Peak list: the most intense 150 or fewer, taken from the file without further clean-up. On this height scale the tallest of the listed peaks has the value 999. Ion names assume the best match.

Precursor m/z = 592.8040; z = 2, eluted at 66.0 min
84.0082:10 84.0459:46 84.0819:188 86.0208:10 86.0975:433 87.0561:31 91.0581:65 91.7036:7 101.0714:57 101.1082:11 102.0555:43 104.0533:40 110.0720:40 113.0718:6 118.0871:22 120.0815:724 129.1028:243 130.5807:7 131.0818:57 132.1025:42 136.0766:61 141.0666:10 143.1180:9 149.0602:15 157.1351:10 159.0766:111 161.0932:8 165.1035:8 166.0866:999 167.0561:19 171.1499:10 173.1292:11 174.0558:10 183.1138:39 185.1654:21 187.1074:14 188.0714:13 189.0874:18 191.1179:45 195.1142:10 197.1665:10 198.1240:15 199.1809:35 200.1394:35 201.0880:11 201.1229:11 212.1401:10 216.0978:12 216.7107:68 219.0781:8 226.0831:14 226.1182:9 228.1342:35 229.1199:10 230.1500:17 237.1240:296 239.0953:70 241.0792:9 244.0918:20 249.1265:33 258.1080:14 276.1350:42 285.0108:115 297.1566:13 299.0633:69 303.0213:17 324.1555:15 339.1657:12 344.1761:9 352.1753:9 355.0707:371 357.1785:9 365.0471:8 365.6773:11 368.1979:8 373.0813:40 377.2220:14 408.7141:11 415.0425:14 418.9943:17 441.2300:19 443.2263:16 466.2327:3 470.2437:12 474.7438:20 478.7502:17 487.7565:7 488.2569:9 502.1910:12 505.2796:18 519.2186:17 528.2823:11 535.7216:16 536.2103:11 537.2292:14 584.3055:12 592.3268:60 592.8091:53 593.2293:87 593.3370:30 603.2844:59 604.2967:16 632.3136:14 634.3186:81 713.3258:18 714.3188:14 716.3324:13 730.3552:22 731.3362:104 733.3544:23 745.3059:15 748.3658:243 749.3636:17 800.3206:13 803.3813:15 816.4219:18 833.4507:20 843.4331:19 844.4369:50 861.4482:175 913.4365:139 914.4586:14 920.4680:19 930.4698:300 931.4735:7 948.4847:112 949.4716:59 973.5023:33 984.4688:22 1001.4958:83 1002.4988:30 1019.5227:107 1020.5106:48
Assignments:
  166.0866 y1
  237.1240 y2
  324.1555 y3
  230.1500 b2
  377.2220 b3
  505.2796 b4
  634.3186 b5
  748.3658 b6
  861.4482 b7
  948.4847 b8
  474.7438 b8++
  1019.5227 b9
  212.1401 b2-H2O
  488.2569 b4-NH3
  730.3552 b6-H2O
  731.3362 b6-NH3
  365.6773 b6-H2O++
  843.4331 b7-H2O
  930.4698 b8-H2O
  466.2327 b8-NH3++
  1001.4958 b9-H2O
  101.1082 a1
  833.4507 a7
  131.0818 internal-SA-CO
  141.0666 internal-SA-H2O
  159.0766 internal-SA
  173.1292 internal-LS-CO
  183.1138 internal-LS-H2O
  200.1394 internal-NL-CO
  201.1229 internal-LS
  216.0978 internal-EN-CO
  226.0831 internal-EN-H2O
  228.1342 internal-NL
  244.0918 internal-EN
  258.1080 internal-QE
  276.1350 internal-FQ
  339.1657 internal-ENL-H2O
  357.1785 internal-ENL
  519.2186 internal-FQEN
  84.0459 immonium E-H2O
  84.0819 immonium K-NH3
  86.0975 immonium L/I
  87.0561 immonium N
  101.0714 immonium Q
  102.0555 immonium E
  120.0815 immonium F
  749.3636 b6 13C
  931.4735 b8-H2O 13C
  1002.4988 b9-H2O 13C
Putative peptide: KTFQENLSAF
Confidence: 0.99
Monoisotopic mass: 1183.5873 Da
Error: +5.2 ppm
Intensity explained: 63%
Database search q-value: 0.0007
Protein match: E3 ubiquitin-protein ligase SHPRH (SHPRH, Q149N8)
Protein positions: 1562-1571
Taxon: Homo sapiens
Neutral mass: 1183.593 Da
Residues whose order the peaks leave open: K1-T2

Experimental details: The specimen is from Homo sapiens. Take into account that no protease digestion was applied to these peptides. Spectra were acquired on orbitrap.